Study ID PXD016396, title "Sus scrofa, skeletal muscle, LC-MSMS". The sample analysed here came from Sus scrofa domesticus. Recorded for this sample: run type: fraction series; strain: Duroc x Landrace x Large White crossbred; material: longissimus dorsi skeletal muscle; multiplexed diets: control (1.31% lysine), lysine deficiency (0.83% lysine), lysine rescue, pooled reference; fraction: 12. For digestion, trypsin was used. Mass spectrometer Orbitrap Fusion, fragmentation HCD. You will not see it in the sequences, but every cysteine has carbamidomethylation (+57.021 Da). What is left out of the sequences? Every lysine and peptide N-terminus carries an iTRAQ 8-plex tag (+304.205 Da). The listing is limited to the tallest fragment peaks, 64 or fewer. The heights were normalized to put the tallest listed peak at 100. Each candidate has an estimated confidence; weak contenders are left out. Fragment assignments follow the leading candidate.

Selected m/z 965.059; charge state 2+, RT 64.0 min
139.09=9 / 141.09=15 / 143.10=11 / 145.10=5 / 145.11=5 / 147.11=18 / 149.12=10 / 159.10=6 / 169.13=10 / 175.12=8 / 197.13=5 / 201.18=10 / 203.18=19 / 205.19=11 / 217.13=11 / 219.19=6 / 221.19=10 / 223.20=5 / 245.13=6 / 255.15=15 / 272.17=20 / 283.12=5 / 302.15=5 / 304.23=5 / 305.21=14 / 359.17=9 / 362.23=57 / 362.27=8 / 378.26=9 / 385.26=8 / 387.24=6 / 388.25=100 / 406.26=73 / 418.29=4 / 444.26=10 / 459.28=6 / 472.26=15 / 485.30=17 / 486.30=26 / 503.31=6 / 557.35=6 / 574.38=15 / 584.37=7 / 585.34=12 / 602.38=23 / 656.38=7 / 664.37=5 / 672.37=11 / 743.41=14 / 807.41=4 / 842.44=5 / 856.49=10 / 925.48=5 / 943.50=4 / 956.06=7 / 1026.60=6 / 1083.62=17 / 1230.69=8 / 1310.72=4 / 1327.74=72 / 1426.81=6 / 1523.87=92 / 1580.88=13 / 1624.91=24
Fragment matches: [(169.13, "int. PV-28"), (175.12, "y1"), (197.13, "int. PV"), (217.13, "int. PF-28"), (245.13, "int. PF"), (255.15, "y2-17"), (272.17, "y2"), (302.15, "int. PFG"), (359.17, "int. PFGG"), (385.26, "y3"), (472.26, "int. PFGGL"), (486.30, "y4"), (503.31, "b2"), (574.38, "a3"), (584.37, "b3-18"), (585.34, "int. PFGGLL"), (602.38, "b3"), (664.37, "y13^2+"), (672.37, "y6"), (743.41, "y7"), (856.49, "y8"), (956.06, "precursor-18^2+"), (1026.60, "y10"), (1083.62, "y11"), (1230.69, "y12"), (1310.72, "y13-17"), (1327.74, "y13"), (1426.81, "y14"), (1523.87, "y15")]
Proposed peptides:
  TPVPFGGLLAGETLPR, 99%
Elemental formula: C82[13C]7H145N22[15N]O24 | Calculated monoisotopic mass: 1928.1038 Da | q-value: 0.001 | Precursor neutral mass: 1928.103 Da